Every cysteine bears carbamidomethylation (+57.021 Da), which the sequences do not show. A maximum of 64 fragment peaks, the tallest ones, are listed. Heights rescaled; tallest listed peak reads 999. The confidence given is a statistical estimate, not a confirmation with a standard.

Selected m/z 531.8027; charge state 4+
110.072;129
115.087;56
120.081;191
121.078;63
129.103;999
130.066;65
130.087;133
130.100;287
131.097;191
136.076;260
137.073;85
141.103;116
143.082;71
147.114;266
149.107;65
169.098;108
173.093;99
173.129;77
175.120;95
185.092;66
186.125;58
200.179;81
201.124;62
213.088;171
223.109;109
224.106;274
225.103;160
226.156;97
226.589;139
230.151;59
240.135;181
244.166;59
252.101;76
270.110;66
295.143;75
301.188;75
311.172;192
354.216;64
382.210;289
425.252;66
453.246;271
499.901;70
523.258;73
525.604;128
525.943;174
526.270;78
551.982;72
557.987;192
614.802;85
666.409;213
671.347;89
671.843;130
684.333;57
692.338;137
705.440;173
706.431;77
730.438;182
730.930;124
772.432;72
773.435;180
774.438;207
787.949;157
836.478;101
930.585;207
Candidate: PAAAAAPDGATATKPKPPPIGPK - 0.99
PTMs: none
Mass error: +3.7 ppm
Share of listed intensity explained: 47%
Cleavages seen: 13 of 22
Peptide ends: one end was not made by the enzyme
Order taken from the database: P1-A2, G9-A10, T11-K14, P15-K16, P17-I20
Marked peaks: 129.103 -> y1-H2O | 130.087 -> y1-NH3 | 141.103 -> a2 | 147.114 -> y1 | 169.098 -> b2 | 226.156 -> y2-H2O | 240.135 -> b3 | 244.166 -> y2 | 270.110 -> internal-PDG | 301.188 -> y3 | 311.172 -> b4 | 354.216 -> a5 | 382.210 -> b5 | 425.252 -> a6 | 453.246 -> b6 | 557.987 -> y17+++ | 666.409 -> y13++ | 705.440 -> y7 | 730.438 -> y15++ | 787.949 -> y16++ | 836.478 -> y17++ | 930.585 -> y9

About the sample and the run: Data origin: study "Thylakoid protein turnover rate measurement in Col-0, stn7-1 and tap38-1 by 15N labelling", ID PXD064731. The specimen is from Arabidopsis thaliana. Sample conditions: strain: Col-0; genotype: wild type; treatment: 15N metabolic labelling. Cleaved with trypsin. Acquisition: HCD on Orbitrap Exploris 240.